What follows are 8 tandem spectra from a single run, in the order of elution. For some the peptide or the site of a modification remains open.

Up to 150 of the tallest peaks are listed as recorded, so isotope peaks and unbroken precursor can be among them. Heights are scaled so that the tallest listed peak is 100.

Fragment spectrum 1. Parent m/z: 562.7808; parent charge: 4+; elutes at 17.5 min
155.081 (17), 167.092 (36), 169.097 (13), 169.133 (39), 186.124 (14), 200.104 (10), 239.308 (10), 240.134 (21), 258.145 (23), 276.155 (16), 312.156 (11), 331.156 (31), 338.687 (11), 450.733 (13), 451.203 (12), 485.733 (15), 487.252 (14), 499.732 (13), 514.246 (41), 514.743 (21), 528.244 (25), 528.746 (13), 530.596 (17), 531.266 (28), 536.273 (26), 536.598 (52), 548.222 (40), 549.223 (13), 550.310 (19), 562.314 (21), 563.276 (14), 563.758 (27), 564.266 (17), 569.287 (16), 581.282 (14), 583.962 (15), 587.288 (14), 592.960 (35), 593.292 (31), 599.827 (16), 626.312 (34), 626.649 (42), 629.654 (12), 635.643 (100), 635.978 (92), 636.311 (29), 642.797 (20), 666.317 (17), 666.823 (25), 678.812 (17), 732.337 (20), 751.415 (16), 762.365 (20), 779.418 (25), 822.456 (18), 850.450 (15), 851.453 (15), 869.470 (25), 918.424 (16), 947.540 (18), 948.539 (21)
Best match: GAAGGHTATH(+57.02)HASAAPARPQPVE, speculative; else GAAGGHTATHH(+57.02)ASAAPARPQPVE, speculative
Marked peaks, taking the likeliest candidate:
- b20^3+, 635.643
- b20^3+ M+1, 635.978
- b19^3+, 592.960
- b19^3+ M+1, 593.292
- b20^3+ M+2, 636.311
- y7-NH3, 779.418
- b11^2+, 528.244
- internal AAP, 240.134
- b14^2+, 642.797
- b17^2+, 762.365
- internal PARPQ, 550.310
- b10, 918.424
- y5, 569.287
- b11^2+ M+1, 528.746
- b6, 451.203
- b3, 200.104

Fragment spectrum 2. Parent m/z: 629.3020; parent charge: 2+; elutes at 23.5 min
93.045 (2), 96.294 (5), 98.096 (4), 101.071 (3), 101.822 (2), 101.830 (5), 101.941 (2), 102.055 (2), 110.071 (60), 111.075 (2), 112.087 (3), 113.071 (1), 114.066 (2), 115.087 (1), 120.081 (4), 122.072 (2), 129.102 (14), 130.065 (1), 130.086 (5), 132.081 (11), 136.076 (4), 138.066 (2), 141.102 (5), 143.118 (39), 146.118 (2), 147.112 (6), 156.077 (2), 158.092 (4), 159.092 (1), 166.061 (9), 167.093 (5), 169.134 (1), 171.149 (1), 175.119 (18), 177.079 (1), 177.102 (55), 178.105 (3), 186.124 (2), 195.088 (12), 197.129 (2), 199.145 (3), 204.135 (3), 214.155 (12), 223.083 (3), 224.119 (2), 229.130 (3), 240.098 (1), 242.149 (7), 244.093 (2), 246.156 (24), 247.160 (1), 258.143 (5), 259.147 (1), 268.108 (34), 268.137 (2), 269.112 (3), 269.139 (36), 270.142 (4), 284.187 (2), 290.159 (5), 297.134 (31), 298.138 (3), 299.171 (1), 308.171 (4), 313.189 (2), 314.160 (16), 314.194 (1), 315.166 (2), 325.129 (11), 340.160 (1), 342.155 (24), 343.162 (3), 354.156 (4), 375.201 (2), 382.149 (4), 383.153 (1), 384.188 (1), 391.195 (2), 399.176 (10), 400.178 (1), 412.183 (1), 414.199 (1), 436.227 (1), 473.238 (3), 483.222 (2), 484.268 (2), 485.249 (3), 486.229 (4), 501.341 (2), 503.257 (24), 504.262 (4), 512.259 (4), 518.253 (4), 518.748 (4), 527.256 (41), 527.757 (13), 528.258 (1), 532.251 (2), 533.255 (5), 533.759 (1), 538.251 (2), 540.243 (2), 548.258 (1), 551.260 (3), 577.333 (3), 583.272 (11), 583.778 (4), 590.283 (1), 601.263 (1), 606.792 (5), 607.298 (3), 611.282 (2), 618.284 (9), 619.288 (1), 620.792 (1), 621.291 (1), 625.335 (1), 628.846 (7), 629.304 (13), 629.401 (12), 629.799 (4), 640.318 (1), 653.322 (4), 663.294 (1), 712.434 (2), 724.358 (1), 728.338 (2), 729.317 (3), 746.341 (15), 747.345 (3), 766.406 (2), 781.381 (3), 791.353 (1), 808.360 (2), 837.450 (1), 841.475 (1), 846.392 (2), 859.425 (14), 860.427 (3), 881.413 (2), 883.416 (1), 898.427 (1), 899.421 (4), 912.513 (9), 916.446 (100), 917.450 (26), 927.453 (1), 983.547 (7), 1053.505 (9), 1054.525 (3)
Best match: (+57.02)-FHGLQDQEAR, good
Precursor error: -0.3 ppm | From protein: Lysine--tRNA ligase (lysS, Q8XD57) | Protein positions: 157-166 | Species: Escherichia coli | Order taken from the database: none
Marked peaks:
- y8, 916.446
- imm(H), 110.071
- a1, 177.102
- y9^2+, 527.256
- y8 M+1, 917.450
- y2, 246.156
- y4, 503.257
- b2, 342.155
- y1, 175.119
- a2, 314.160
- y6, 746.341
- y7, 859.425
- y9^2+ M+1, 527.757
- parent^2+, 629.304
- internal HG, 195.088
- internal LQ-CO, 214.155
- b3, 399.176
- y9, 1053.505
- y5, 618.284
- internal LQ, 242.149
- internal HG-CO, 167.093
- y8-NH3, 899.421
- imm(F), 120.081
- y9-H2O^2+, 518.253
- y4-NH3, 486.229
- y1-NH3, 158.092
- internal HGL, 308.171
- y9-NH3^2+, 518.748
- b4, 512.259
- y4 M+1, 504.262
- imm(Q), 101.071
- a1 M+1, 178.105
- y7 M+1, 860.427
- y2-NH3, 229.130
- y6-NH3, 729.317
- y6 M+1, 747.345
- imm(R-NH3), 112.087
- b2 M+1, 343.162
- y4-H2O, 485.249
- a4, 484.268
- a2 M+1, 315.166
- y3, 375.201
- internal QD, 244.093
- imm(E), 102.055
- imm(H) M+1, 111.075
- y6-H2O, 728.338
- internal GLQD, 414.199
- y9^2+ M+2, 528.258
- y2 M+1, 247.160
- internal HGLQ, 436.227
- parent-NH3^2+, 620.792
- internal GLQ, 299.171
- y5 M+1, 619.288
- b5, 640.318
- b3 M+1, 400.178
- parent-NH3^2+ M+1, 621.291

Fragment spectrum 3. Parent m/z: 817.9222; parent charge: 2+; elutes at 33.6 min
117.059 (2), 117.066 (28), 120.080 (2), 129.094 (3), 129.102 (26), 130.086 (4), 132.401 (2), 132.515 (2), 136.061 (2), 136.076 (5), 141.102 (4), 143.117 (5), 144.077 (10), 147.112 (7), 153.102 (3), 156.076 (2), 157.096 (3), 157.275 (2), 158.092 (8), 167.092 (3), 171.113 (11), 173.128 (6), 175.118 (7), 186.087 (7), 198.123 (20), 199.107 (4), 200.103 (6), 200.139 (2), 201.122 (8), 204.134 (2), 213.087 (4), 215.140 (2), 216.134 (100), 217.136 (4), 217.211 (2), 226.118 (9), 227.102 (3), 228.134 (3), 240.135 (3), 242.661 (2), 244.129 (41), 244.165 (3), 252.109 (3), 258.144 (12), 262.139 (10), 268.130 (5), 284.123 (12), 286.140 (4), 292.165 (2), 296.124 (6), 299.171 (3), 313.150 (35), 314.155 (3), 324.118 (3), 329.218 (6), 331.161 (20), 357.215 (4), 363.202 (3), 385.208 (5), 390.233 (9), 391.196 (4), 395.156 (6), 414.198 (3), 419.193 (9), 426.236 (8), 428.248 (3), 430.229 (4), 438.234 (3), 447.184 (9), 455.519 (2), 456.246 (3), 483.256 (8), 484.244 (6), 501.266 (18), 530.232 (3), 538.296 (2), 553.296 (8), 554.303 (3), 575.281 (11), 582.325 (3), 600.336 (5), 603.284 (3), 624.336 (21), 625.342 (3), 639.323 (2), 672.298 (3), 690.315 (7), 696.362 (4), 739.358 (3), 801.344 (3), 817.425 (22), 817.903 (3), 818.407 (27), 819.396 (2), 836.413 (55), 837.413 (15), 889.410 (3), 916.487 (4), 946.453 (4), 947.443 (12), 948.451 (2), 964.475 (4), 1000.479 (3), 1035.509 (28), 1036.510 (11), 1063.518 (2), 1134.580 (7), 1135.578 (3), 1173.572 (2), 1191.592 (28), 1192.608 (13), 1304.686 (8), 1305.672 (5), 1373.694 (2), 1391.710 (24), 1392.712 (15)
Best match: (+57.02)-SVSLGVAQPDAYKDK, tentative
Marked peaks:
- a2, 216.134
- y7, 836.413
- b2, 244.129
- b3-H2O, 313.150
- y11, 1191.592
- y9, 1035.509
- a1, 117.066
- y1-H2O, 129.102
- y13, 1391.710
- y5, 624.336
- b3, 331.161
- b5, 501.266
- y7 M+1, 837.413
- y13 M+1, 1392.712
- internal PDA, 284.123
- y8-NH3, 947.443
- internal SLG, 258.144
- internal LG, 171.113
- y9 M+1, 1036.510
- internal PDAYK, 575.281
- y2, 262.139
- y3, 390.233
- internal PDAY, 447.184
- b2-H2O, 226.118
- b4-H2O, 426.236
- y4, 553.296
- y12, 1304.686
- internal SL, 201.122
- b5-H2O, 483.256
- y10, 1134.580
- y1, 147.112
- internal AQ, 200.103
- internal SL-CO, 173.128
- b6, 600.336
- internal LG-CO, 143.117
- imm(Y), 136.076
- internal VSLG, 357.215
- y8-H2O, 946.453
- a2 M+1, 217.136
- internal PD, 213.087
- y1-NH3, 130.086
- y13^2+, 696.362
- y8, 964.475
- y4 M+1, 554.303
- b3-H2O M+1, 314.155
- b6-H2O, 582.325
- y5 M+1, 625.342
- internal VAQ, 299.171
- internal AYK, 363.202
- internal GVA, 228.134
- y10 M+1, 1135.578
- y6, 739.358
- internal GV, 157.096
- internal SLG-H2O, 240.135
- b13, 1373.694
- internal YK, 292.165
- y8-NH3 M+1, 948.451

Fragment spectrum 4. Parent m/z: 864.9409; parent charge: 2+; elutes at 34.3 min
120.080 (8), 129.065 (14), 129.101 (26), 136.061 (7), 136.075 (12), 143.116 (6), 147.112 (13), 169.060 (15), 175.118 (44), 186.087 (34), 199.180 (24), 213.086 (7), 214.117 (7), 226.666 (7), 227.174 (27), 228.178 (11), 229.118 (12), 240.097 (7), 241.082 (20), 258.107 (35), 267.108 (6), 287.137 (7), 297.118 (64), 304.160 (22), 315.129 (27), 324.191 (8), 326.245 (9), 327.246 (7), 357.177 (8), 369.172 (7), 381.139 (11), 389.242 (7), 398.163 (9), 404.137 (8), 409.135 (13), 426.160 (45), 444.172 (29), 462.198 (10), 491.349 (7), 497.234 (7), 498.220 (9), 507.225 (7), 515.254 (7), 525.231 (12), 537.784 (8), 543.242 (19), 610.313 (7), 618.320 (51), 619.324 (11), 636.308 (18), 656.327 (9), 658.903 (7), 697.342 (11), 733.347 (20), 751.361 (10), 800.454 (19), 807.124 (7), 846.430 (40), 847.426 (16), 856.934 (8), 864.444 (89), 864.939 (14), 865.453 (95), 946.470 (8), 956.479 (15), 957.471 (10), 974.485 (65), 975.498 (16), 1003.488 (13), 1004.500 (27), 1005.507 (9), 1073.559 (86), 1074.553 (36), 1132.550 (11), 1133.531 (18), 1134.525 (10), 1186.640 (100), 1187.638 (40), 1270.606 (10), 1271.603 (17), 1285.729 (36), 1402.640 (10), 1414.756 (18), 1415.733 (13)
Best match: EGQEVIVQIDK(+57.02)EER, tentative; else EGQEVIVQIDKE(+57.02)ER, speculative
Marked peaks, taking the likeliest candidate:
- y9, 1186.640
- y8, 1073.559
- y7, 974.485
- b3-H2O, 297.118
- y4, 618.320
- b4-H2O, 426.160
- y1, 175.118
- y9 M+1, 1187.638
- y6, 846.430
- y10, 1285.729
- y8 M+1, 1074.553
- internal QE, 258.107
- internal GQ, 186.087
- b4, 444.172
- b3, 315.129
- y2, 304.160
- y5, 733.347
- b5, 543.242
- y11, 1414.756
- y6 M+1, 847.426
- b2-H2O, 169.060
- y7-H2O, 956.479
- parent^2+, 864.939
- b5-H2O, 525.231
- internal EV, 229.118
- y4 M+1, 619.324
- y7-NH3, 957.471
- b6, 656.327
- internal QEV, 357.177
- internal QE-H2O, 240.097
- a3, 287.137

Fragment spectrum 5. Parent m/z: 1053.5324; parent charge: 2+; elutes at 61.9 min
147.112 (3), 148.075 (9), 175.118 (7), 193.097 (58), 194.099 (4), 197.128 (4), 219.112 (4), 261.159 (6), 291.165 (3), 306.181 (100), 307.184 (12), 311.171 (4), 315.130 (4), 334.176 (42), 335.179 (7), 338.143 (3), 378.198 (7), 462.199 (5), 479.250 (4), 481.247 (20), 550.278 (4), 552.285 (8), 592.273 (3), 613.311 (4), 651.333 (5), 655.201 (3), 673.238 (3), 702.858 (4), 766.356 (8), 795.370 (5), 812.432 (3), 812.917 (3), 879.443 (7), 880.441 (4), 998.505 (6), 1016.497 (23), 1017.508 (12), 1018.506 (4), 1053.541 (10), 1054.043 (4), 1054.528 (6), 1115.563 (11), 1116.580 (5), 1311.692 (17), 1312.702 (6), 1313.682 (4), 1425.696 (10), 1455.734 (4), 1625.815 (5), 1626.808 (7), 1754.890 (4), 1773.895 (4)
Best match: (+57.02)-YLFAENPVVHLDTATSGSK, fair
Marked peaks:
- a2, 306.181
- a1, 193.097
- b2, 334.176
- y10, 1016.497
- b3, 481.247
- y13, 1311.692
- a2 M+1, 307.184
- y10 M+1, 1017.508
- y11, 1115.563
- y8, 766.356
- b4, 552.285
- y9, 879.443
- y4, 378.198
- b2 M+1, 335.179
- y16 M+1, 1626.808
- y10-H2O, 998.505
- y13 M+1, 1312.702
- internal LF, 261.159
- y7, 651.333
- y16, 1625.815
- internal FAEN, 462.199
- b6, 795.370
- y17-H2O, 1754.890
- a1 M+1, 194.099
- internal FA, 219.112
- y5, 479.250
- internal PV, 197.128
- b12, 1455.734
- internal NPV, 311.171
- y9 M+1, 880.441
- y6, 550.278
- internal AEN, 315.130
- y10 M+2, 1018.506
- y3, 291.165
- y1, 147.112

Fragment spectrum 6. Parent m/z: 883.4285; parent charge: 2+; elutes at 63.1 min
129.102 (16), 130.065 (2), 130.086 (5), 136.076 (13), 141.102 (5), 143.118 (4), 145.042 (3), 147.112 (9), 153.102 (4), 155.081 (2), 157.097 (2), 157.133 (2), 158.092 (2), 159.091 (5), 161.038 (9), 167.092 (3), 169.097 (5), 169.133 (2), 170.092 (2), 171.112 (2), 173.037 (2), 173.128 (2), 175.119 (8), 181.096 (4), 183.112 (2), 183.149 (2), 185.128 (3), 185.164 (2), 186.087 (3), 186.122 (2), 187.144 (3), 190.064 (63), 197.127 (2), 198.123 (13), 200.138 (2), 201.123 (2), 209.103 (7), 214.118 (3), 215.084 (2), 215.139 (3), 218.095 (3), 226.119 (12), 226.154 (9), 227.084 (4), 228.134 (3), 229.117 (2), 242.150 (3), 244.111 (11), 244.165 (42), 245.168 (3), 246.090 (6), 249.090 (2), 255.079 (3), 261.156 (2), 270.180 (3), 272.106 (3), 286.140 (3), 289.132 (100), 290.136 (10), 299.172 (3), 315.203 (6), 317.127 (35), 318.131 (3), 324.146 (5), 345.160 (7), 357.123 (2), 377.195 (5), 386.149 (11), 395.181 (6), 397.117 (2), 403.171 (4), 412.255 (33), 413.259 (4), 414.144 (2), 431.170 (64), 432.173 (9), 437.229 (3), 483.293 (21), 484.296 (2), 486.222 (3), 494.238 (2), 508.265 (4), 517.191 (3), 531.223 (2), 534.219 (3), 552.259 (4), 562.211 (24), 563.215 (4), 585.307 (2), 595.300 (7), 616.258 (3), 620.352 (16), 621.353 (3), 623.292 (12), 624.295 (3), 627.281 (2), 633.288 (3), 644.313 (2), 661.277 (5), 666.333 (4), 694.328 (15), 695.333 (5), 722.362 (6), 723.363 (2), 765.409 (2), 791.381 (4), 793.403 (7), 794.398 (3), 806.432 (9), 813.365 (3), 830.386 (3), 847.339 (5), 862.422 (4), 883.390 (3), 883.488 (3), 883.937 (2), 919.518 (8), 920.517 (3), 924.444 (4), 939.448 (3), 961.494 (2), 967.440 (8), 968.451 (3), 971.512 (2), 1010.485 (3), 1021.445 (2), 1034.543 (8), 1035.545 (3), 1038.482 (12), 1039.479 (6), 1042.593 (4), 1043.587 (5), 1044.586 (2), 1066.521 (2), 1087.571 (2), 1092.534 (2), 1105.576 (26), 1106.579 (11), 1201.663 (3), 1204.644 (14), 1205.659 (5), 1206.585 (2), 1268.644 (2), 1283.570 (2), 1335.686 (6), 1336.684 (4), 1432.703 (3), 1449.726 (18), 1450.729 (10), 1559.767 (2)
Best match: (+57.02)-C(+57.02)VNMVADLWHAPAPK, fair
Marked peaks:
- a2, 289.132
- b3, 431.170
- a1, 190.064
- y2, 244.165
- b2, 317.127
- y4, 412.255
- y10, 1105.576
- b4, 562.211
- y5, 483.293
- y13, 1449.726
- y6, 620.352
- y1-H2O, 129.102
- y11, 1204.644
- y10 M+1, 1106.579
- a2 M+1, 290.136
- y13 M+1, 1450.729
- y1, 147.112
- y7, 806.432
- y2-H2O, 226.154
- b3 M+1, 432.173
- y8, 919.518
- y9, 1034.543
- internal VNM, 345.160
- internal HA, 209.103
- y12, 1335.686
- y3, 315.203
- internal NM, 246.090
- internal WHA, 395.181
- internal AP-CO, 141.102
- y1-NH3, 130.086
- internal HAPA, 377.195
- b5, 661.277
- internal AP, 169.097
- internal WH, 324.146
- imm(W), 159.091
- b7, 847.339
- a3, 403.171
- y4 M+1, 413.259
- internal LWHA, 508.265
- internal VA-CO, 143.118
- b4 M+1, 563.215
- internal DLWH, 552.259
- y12 M+1, 1336.684
- y9 M+1, 1035.545
- internal VN, 214.118
- internal LWH, 437.229
- a4, 534.219
- b2 M+1, 318.131
- y13-NH3, 1432.703
- y2 M+1, 245.168
- internal VAD, 286.140
- y8 M+1, 920.517
- internal NM-CO, 218.095
- b10-H2O^2+, 633.288
- y6 M+1, 621.353
- b10, 1283.570
- y5 M+1, 484.296
- internal VN-CO, 186.122
- internal DL, 229.117
- internal VA, 171.112
- internal DL-CO, 201.123
- b3-NH3, 414.144
- y10-H2O, 1087.571

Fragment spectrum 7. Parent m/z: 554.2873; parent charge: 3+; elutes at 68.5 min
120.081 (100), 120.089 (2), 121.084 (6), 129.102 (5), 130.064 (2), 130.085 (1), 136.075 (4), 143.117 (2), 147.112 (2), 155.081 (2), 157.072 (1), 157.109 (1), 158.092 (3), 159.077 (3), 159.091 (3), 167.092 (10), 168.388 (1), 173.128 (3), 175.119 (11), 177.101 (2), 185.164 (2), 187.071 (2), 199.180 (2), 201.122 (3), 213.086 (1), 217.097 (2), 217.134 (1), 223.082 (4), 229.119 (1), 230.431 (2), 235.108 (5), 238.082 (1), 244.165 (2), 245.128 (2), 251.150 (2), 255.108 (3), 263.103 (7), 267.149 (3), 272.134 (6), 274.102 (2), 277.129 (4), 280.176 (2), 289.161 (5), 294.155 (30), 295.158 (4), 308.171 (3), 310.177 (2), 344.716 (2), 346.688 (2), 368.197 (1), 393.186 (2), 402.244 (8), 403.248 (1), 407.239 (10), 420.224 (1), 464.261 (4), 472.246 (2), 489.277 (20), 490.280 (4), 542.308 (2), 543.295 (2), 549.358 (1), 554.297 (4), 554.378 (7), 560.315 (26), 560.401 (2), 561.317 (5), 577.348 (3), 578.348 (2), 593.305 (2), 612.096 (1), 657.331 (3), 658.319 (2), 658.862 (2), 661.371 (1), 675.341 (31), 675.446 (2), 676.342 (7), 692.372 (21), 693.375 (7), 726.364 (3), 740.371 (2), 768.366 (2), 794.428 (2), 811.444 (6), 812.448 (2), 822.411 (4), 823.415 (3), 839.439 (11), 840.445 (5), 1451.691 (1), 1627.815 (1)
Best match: (+57.02)-VHIGLDFFDASINR, tentative; else VH(+57.02)IGLDFFDASINR, speculative
Marked peaks, taking the likeliest candidate:
- imm(F), 120.081
- y6, 675.341
- b2, 294.155
- y5, 560.315
- b6, 692.372
- y4, 489.277
- b7, 839.439
- y1, 175.119
- b3, 407.239
- y3, 402.244
- y6 M+1, 676.342
- internal DF, 263.103
- b6 M+1, 693.375
- y2-NH3, 272.134
- a7, 811.444
- imm(F) M+1, 121.084
- y5 M+1, 561.317
- b7 M+1, 840.445
- a1, 129.102
- y2, 289.161
- internal DF-CO, 235.108
- y7, 822.411
- y4 M+1, 490.280
- b2 M+1, 295.158
- b4, 464.261
- internal SI, 201.122
- y6-H2O, 657.331
- b5, 577.348
- y1-NH3, 158.092
- internal AS, 159.077
- internal SI-CO, 173.128
- y7 M+1, 823.415
- internal HIG, 308.171
- y6-NH3, 658.319
- y5-H2O, 542.308
- a7 M+1, 812.448
- y4-NH3, 472.246
- internal DAS, 274.102
- b6^2+, 346.688
- internal DA, 187.071
- b5 M+1, 578.348
- internal HI, 251.150
- b7^2+, 420.224
- internal LD, 229.119
- y3 M+1, 403.248
- y1-H2O, 157.109

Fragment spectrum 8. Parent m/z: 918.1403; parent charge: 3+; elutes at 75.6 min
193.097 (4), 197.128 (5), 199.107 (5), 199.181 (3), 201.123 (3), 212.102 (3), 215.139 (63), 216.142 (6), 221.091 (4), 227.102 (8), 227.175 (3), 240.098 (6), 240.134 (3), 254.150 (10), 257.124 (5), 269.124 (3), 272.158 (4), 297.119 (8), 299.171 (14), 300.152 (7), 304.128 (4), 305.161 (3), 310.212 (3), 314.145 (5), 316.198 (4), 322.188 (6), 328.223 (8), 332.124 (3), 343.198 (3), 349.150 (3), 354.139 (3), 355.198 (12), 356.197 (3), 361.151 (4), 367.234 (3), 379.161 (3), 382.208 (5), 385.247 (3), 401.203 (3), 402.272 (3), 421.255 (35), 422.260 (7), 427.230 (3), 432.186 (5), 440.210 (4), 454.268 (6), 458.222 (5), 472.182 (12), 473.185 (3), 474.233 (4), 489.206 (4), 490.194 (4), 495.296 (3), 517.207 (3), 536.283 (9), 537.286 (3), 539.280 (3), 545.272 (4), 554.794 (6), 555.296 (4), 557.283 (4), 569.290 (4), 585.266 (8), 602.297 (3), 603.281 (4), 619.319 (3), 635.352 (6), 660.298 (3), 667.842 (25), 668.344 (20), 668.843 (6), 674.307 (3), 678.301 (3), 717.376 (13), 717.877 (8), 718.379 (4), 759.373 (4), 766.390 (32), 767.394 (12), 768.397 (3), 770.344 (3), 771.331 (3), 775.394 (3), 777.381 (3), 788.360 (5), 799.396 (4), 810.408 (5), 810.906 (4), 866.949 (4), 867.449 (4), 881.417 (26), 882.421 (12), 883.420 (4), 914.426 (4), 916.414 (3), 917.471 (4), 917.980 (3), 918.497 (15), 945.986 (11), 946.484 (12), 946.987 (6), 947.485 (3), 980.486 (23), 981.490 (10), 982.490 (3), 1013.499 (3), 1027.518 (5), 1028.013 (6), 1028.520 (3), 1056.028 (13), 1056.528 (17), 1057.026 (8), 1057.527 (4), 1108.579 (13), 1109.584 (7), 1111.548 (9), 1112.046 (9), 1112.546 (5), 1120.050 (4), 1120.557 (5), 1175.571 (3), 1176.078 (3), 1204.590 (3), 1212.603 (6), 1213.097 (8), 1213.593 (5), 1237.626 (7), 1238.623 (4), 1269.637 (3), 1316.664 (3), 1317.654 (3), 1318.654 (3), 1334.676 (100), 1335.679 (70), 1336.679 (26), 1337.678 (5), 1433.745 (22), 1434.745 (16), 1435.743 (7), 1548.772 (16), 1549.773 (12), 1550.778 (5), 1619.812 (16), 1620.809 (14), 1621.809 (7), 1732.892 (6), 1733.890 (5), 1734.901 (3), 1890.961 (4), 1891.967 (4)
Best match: TLLGQQGYGTLADVPEKVDMVDVFR at M+1, firm
From protein: CoA-binding domain-containing protein (Z1317, A0A9Q6Z9N9) | Protein positions: 54-78 | Species: Escherichia coli | Order taken from the database: T1-L2, G9-T10, F24-R25
Marked peaks:
- y11, 1334.676
- y11 M+1, 1335.679
- b2, 215.139
- y3, 421.255
- y6, 766.390
- y7, 881.417
- y11 M+2, 1336.679
- y11^2+, 667.842
- y8, 980.486
- y12, 1433.745
- y11^2+ M+1, 668.344
- y19^2+ M+1, 1056.528
- y12 M+1, 1434.745
- y14, 1619.812
- y13, 1548.772
- internal LGQ, 299.171
- y14 M+1, 1620.809
- y9, 1108.579
- y19^2+, 1056.028
- y12^2+, 717.376
- y7 M+1, 882.421
- y13 M+1, 1549.773
- internal PEK, 355.198
- y17^2+ M+1, 946.484
- y6 M+1, 767.394
- y17^2+, 945.986
- internal GTL-H2O, 254.150
- y8 M+1, 981.490
- y20-NH3^2+ M+1, 1112.046
- y4, 536.283
- y20-NH3^2+, 1111.548
- y19^2+ M+2, 1057.026
- internal PE, 227.102
- b3, 328.223
- y12^2+ M+1, 717.877
- y22^2+ M+1, 1213.097
- y9 M+1, 1109.584
- y10, 1237.626
- y3 M+1, 422.260
- y14 M+2, 1621.809
- y12 M+2, 1435.743
- y17^2+ M+2, 946.987
- internal VPEK, 454.268
- y9^2+, 554.794
- y15, 1732.892
- y11^2+ M+2, 668.843
- b2 M+1, 216.142
- y5, 635.352
- y2, 322.188
- y22^2+, 1212.603
- y18^2+ M+1, 1028.013
- y22^2+ M+2, 1213.593
- internal GQQ, 314.145
- y20^2+ M+1, 1120.557
- y20-NH3^2+ M+2, 1112.546
- y13 M+2, 1550.778
- y11 M+3, 1337.678
- internal PE-CO, 199.107
- y15 M+1, 1733.890
- y18^2+, 1027.518
- y14^2+, 810.408
- b2-H2O, 197.128
- internal QQ, 257.124
- y17 M+1, 1891.967
- y7 M+2, 883.420
- internal GY-CO, 193.097
- y10 M+1, 1238.623
- internal GTL, 272.158
- y15^2+ M+1, 867.449
- y14^2+ M+1, 810.906
- y17, 1890.961
- y12^2+ M+2, 718.379
- internal GY, 221.091
- y15^2+, 866.949
- internal PEKVD, 569.290
- y9^2+ M+1, 555.296
- y19^2+ M+3, 1057.527
- y20^2+, 1120.050
- y11-NH3, 1317.654
- internal LGQQ, 427.230
- internal LL-CO, 199.181
- b4-H2O, 367.234
- b3-H2O, 310.212
- b5-H2O, 495.296
- internal QGY, 349.150
- internal KVD, 343.198
- y4 M+1, 537.286
- y18^2+ M+2, 1028.520
- y6 M+2, 768.397
- internal TLAD, 401.203
- y15 M+2, 1734.901
- y8 M+2, 982.490
- internal GYGT, 379.161
- y21-NH3^2+ M+1, 1176.078
- y11-NH3 M+1, 1318.654
- y11-H2O, 1316.664
- internal LL, 227.175
- b4, 385.247
- y17^2+ M+3, 947.485
- y2-NH3, 305.161
- y10^2+, 619.319
- y21-NH3^2+, 1175.571

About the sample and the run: The sample material stems from Escherichia coli. Digested with trypsin. Tandem mass spectra were obtained on Q Exactive by means of HCD fragmentation.